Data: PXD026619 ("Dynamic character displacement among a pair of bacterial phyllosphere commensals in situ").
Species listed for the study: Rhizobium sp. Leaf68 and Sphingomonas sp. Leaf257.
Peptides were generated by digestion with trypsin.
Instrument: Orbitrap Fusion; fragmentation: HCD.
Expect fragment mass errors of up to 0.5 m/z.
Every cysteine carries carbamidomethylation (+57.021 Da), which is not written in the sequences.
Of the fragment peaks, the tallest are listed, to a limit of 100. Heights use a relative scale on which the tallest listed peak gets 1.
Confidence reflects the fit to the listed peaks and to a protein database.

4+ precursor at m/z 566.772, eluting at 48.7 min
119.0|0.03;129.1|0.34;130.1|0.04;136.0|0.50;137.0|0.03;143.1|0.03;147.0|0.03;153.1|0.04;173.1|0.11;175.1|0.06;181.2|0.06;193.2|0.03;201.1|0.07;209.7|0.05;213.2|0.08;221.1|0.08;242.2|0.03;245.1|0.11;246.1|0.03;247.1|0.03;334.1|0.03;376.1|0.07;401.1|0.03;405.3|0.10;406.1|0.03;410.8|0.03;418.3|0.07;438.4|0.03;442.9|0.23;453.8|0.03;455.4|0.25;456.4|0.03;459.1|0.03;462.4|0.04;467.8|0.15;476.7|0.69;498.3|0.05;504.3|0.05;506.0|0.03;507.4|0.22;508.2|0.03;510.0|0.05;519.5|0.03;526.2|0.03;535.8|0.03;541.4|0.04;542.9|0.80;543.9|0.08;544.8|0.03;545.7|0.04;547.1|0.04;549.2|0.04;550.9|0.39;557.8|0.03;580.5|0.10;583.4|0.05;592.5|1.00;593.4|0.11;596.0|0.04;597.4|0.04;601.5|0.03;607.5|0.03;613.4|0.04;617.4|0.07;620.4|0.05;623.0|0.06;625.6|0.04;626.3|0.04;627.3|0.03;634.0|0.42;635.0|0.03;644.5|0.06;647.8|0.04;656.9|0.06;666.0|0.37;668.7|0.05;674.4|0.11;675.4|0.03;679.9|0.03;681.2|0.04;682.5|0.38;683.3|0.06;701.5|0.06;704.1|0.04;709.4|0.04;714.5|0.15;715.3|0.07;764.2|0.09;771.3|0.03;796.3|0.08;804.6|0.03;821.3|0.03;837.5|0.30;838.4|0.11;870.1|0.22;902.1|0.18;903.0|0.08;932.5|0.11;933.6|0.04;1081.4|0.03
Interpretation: YGLKPDYPM[Oxidation]VAESYSESRR
Estimated confidence: 99%
Modified residues: oxidation on M9
Monoisotopic mass: 2263.0579 Da
Share of listed intensity explained: 48%
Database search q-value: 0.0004
Order not shown by the fragments: Y1-G2, P5-D6, S13-E16, S17-R18
Peak labels: y1 +R (175.1), y3 +SR (418.3), y7++ (442.9), y8++ +E (507.4), y9++ +A (542.9), y10++ +V (592.5), y11++ +M[Oxidation] (666.0), y12++ +P (714.5), y12+++ (476.7), y15++ +PDY (902.1), b2 +YG (221.1), b3 +L (334.1), b4 +K (462.4), b6 +PD (674.4), b7 +Y (837.5), b8++ +P (467.8), b9 +M[Oxidation] (1081.4), immonium Y (136.0), b6 iso1 (675.4), b7 iso1 (838.4)